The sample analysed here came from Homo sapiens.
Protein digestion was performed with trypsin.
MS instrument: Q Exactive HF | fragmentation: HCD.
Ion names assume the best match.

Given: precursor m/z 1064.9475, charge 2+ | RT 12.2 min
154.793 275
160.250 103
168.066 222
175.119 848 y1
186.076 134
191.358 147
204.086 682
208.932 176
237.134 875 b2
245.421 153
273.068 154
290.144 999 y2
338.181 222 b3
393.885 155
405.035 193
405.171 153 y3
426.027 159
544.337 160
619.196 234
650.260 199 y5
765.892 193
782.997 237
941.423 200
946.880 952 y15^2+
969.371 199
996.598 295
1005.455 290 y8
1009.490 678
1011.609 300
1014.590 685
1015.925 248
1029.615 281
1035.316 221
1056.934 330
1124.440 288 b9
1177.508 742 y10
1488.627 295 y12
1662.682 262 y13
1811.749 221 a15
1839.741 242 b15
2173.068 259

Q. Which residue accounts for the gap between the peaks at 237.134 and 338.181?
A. Subtraction gives 101.047, which matches the residue mass of threonine (T) (101.048).

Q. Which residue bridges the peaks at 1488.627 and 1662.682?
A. The gap comes to 174.055. The residue that fits is cysteine (C) with propionamide, residue mass 174.046.

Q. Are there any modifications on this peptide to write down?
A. Yes. Modification list: propionamide on C5, propionamide on C6 and propionamide on C13.

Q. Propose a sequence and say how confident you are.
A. VHTEC(pam)C(pam)HGDLLEC(pam)ADDR - 0.99

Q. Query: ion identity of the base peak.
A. You are looking at y2 at m/z 290.144, which corresponds to the last 2 residues (DR), charge 1+.

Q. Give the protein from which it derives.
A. Albumin (ALB, P02768), residues 265 to 281.

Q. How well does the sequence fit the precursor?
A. m/z (calc) = 1064.9459; error = +1.5 ppm.

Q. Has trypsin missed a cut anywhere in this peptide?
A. No.